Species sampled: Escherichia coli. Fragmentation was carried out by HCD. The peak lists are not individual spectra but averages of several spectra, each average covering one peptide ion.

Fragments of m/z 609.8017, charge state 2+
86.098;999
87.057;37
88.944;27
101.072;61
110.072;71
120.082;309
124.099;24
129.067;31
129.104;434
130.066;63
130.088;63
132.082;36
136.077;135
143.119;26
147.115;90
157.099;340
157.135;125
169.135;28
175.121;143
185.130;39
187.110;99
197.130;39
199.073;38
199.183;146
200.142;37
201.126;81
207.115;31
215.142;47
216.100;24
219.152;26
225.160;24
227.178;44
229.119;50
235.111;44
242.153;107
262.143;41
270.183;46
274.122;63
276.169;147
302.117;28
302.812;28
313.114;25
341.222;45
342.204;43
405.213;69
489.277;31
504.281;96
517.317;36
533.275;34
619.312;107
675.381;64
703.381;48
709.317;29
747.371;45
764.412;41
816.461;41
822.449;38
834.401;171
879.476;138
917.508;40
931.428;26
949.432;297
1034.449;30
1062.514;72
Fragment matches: 86.098 [imm. L/I]; 101.072 [imm. Q]; 129.104 [a1]; 157.099 [b1]; 175.121 [y1]; 201.126 [internal ID-CO]; 216.100 [internal SQ]; 229.119 [internal ID]; 270.183 [b2]; 276.169 [y2]; 405.213 [y3]; 504.281 [y4]; 619.312 [y5]; 747.371 [y6]; 834.401 [y7]; 931.428 [y8-H2O]; 949.432 [y8]; 1062.514 [y9]
Match: [Carbamyl]-LIDSQDVETR (prob. 0.99)
Modifications: carbamylation on the N-terminus
Calculated monoisotopic mass: 1217.5888 Da
Matched intensity: 55%
Bonds covered: 9 of 9
Protein match: CTP synthase (pyrG, P0A7E5)
Taxon: Escherichia coli